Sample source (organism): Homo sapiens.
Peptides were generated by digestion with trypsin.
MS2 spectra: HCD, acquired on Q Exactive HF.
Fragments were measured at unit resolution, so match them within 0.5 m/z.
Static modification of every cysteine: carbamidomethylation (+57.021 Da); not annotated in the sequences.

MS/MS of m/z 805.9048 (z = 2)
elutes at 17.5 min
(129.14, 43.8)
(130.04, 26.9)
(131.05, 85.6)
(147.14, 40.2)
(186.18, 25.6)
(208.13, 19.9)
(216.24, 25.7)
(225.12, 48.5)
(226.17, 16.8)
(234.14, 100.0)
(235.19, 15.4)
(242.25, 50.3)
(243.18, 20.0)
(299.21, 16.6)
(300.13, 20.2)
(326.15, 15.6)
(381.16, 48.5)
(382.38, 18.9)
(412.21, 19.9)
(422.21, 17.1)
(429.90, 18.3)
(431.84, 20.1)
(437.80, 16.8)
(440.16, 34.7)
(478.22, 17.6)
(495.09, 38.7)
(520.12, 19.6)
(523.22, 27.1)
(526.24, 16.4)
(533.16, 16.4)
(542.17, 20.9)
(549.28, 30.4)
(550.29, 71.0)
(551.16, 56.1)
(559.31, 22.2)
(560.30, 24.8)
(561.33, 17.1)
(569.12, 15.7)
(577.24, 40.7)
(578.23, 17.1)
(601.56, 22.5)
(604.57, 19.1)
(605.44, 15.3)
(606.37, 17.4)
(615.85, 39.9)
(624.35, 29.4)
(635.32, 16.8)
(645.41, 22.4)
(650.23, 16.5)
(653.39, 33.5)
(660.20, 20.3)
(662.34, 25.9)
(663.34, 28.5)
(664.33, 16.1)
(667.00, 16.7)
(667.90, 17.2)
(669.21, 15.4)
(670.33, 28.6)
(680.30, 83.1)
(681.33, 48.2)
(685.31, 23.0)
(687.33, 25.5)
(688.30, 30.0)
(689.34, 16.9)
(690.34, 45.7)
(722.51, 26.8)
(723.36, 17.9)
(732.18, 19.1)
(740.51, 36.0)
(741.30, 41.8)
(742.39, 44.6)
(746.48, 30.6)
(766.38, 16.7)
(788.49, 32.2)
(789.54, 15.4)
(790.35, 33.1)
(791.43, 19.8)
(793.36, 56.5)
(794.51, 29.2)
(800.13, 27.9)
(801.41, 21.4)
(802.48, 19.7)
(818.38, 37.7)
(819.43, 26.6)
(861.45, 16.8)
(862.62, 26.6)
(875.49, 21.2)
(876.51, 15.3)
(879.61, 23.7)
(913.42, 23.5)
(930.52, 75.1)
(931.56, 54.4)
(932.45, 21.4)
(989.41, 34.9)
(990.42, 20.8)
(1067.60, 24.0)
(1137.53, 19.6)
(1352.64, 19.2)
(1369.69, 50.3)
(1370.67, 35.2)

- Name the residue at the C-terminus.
  Lysine, K.

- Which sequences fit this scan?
  IQGGTSHHLGQNFSK
Match confidence: high, 99%
Alternative assignments: none close

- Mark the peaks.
  y1-H2O (129.14), y1 (147.14), b2-NH3 (225.12), y2 (234.14), b2 (242.25), b3 (299.21), y3 (381.16), b5-NH3 (440.16), y4-NH3 (478.22), b6-H2O (526.24), b12++ (615.85), y6-H2O (662.34), b7-H2O or y6-NH3 (663.34), y6 (680.30), y13++ (685.31), y7 (793.36), y7 isotope (794.51), b8-NH3 (801.41), b8 (818.38), b9-H2O or y8-NH3 (913.42), y8 (930.52), y9 (1067.60), y10-NH3 (1137.53), y13-NH3 (1352.64), y13 (1369.69), y13 isotope (1370.67)